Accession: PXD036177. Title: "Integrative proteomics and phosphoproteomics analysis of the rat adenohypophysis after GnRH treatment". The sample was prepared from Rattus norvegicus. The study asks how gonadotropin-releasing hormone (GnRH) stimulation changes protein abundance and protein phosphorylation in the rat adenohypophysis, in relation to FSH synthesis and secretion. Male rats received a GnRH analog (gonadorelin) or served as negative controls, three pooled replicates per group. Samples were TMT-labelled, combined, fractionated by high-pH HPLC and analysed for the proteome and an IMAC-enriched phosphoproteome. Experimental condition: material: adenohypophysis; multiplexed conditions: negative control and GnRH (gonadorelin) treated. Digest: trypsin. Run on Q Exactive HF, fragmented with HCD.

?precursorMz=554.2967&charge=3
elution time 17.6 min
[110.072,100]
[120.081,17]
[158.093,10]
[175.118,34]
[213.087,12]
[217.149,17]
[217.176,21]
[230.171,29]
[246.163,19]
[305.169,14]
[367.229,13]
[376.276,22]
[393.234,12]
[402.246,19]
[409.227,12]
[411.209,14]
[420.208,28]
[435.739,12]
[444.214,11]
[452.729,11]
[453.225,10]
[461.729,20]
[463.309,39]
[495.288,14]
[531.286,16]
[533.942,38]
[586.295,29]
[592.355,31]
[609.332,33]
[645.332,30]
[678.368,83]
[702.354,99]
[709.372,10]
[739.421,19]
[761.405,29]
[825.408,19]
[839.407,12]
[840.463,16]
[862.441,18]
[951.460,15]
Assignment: (+229.16)-HQNPDTFESK(+229.16)
Confidence: very strong, 99%
PTMs: a TMT 6/10/11-plex tag on the N-terminus and a TMT 6/10/11-plex tag on K10
Chemical formula: C67[13C]8H115N17[15N]2O23
Precursor mass error: +3.6 ppm
Bond coverage: 8 of 9
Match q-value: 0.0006
Species: Rattus norvegicus
Peak annotations:
* 110.072 = immonium H
* 120.081 = immonium F
* 230.171 = intact tag
* 305.169 = b_3^2
* 367.229 = b_1
* 376.276 = y_1
* 411.209 = b_5^2
* 452.729 = b_6-H2O^2
* 461.729 = b_6^2
* 463.309 = y_2
* 495.288 = b_2
* 592.355 = y_3
* 609.332 = b_3
* 739.421 = y_4
* 840.463 = y_5